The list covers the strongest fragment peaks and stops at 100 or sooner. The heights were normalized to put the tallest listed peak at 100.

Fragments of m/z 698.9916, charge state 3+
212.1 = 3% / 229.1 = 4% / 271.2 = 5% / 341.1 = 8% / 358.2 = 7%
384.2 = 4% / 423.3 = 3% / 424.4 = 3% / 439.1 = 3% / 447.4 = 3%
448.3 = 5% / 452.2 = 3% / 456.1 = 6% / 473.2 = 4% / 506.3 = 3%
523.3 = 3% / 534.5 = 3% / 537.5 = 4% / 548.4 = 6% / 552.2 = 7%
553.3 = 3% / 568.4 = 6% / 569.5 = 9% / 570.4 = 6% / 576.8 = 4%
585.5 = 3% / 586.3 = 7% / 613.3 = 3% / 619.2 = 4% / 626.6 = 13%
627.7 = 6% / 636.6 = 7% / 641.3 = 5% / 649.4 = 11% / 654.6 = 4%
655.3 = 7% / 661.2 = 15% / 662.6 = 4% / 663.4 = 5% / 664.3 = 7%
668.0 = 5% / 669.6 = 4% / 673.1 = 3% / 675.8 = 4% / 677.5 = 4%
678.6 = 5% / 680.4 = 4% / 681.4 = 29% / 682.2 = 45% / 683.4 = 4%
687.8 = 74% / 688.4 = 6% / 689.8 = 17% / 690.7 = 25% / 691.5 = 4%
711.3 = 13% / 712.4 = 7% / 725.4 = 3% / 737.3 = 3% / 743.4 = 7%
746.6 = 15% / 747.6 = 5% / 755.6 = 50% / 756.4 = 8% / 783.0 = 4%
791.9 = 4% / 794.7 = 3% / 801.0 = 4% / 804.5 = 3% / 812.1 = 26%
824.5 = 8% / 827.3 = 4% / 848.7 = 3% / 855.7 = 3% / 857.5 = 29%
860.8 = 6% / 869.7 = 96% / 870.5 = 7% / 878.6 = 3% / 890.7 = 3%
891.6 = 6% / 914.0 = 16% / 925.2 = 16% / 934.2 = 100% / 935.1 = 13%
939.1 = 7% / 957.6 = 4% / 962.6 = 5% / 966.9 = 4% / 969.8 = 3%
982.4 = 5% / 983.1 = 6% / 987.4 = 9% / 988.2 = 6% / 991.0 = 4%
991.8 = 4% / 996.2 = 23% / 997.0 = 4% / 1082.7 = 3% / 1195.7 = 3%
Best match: NNEDLEELENAIYTYHK
Conf.: firm
Other possibilities: none
Mods: none
Formula: C91H135N23O34
Error: -0.6 ppm
Backbone bonds with an ion: 11 of 16
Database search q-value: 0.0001
Species: Bacillus subtilis
What each peak is: b2 = 229.1, b3 = 358.2, y3 = 447.4, b4 = 473.2, y4 = 548.4, b5 = 586.3, y10^2 = 626.6, y16^3 = 661.2, y11^2 = 690.7, y5 = 711.3, y5 iso1 = 712.4, y12-H2O^2 = 746.6, y12^2 = 755.6, y13^2 = 812.1, y6 = 824.5, y14^2 = 869.7, y15-H2O^2 = 925.2, y15^2 = 934.2

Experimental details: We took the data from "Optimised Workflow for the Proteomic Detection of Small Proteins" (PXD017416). The biological material was derived from Bacillus subtilis subsp. subtilis str. 168. The protein sample was treated with trypsin for digestion. Fragmentation type: CID. MS2 resolution: low (0.5 m/z tolerance).